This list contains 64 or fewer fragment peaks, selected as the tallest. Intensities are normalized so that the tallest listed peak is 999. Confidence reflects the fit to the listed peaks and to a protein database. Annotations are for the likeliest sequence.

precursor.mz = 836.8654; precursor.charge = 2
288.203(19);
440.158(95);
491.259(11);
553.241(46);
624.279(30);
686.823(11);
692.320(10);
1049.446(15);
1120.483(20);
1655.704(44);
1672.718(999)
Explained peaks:
y2: 288.20
b3: 440.16
b4: 553.24
b5: 624.28
y6: 692.32
y9: 1049.45
y10: 1120.48
p: 1672.72
Assignment: (ac)-MEHLANENSDSDIR - 0.90
Mods: acetylation on the N-terminus | Calculated monoisotopic mass: 1671.7159 Da | Backbone bonds with an ion: 5 of 13 | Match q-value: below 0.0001 | Protein: Protein YNG1 (YNG1, Q08465) | Location: 1-14 | Organism: Saccharomyces cerevisiae | Residues whose order the peaks leave open: M1-H3, N6-N8, S9-D12, I13-R14

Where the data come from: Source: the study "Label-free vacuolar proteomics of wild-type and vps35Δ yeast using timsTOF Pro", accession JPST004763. Sample: Saccharomyces cerevisiae. Recorded for this sample: strain: BY4741; material: isolated vacuoles; genotype: vps35 deletion; time: stationary phase. Proteins were cut into peptides with trypsin. Acquisition was done on timsTOF Pro.